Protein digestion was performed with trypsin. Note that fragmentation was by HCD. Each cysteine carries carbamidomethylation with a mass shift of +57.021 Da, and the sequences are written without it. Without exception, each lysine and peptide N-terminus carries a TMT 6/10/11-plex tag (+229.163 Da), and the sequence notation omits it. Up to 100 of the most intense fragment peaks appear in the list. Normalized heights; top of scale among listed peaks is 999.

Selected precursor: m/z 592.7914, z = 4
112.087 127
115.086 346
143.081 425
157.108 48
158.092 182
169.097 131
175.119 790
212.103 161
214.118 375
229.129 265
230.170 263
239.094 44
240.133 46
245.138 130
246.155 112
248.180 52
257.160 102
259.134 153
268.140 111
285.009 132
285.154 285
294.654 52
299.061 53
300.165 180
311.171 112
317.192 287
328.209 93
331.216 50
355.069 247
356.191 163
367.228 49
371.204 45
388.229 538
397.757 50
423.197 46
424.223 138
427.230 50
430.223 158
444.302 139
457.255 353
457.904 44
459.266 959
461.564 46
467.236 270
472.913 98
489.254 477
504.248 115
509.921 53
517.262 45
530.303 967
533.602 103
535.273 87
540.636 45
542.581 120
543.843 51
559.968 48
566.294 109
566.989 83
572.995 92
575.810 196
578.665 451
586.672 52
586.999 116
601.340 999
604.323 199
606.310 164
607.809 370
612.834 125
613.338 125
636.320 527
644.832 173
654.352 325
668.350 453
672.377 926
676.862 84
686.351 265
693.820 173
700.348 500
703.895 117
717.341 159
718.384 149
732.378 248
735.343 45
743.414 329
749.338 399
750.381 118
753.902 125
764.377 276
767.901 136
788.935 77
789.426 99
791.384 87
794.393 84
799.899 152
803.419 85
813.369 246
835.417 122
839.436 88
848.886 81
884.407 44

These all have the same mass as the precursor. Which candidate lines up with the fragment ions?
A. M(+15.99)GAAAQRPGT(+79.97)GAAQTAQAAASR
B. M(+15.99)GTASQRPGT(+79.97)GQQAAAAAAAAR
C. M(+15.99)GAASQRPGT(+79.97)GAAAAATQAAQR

Option: B; peptide: M(+15.99)GTASQRPGT(+79.97)GQQAAAAAAAAR. The matched b and y ions number 1 for A, 17 for B and 2 for C.

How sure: very strong, 98%
Annotation: 112.09 (imm R-NH3), 115.09 (internal-AA-CO), 143.08 (internal-AA), 157.11 (y1-H2O), 158.09 (y1-NH3), 175.12 (y1), 214.12 (internal-AAA), 229.13 (y2-NH3), 230.17 (cleaved tag), 246.16 (y2), 285.15 (internal-AAAA), 300.17 (y3-NH3), 317.19 (y3), 371.20 (y4-NH3), 388.23 (y4), 459.27 (y5), 489.25 (b7²⁺), 517.26 (b3-H2O), 530.30 (y6), 535.27 (b3), 566.29 (b9²⁺), 601.34 (y7), 606.31 (b4), 607.81 (b10-H3PO4²⁺), 636.32 (b11-H3PO4²⁺), 672.38 (y8), 700.35 (b12-H3PO4²⁺), 743.41 (y9), 749.34 (b12²⁺), 764.38 (b13-H3PO4²⁺), 799.90 (b14-H3PO4²⁺), 813.37 (b13²⁺), 835.42 (b15-H3PO4²⁺), 848.89 (b14²⁺), 884.41 (b15²⁺)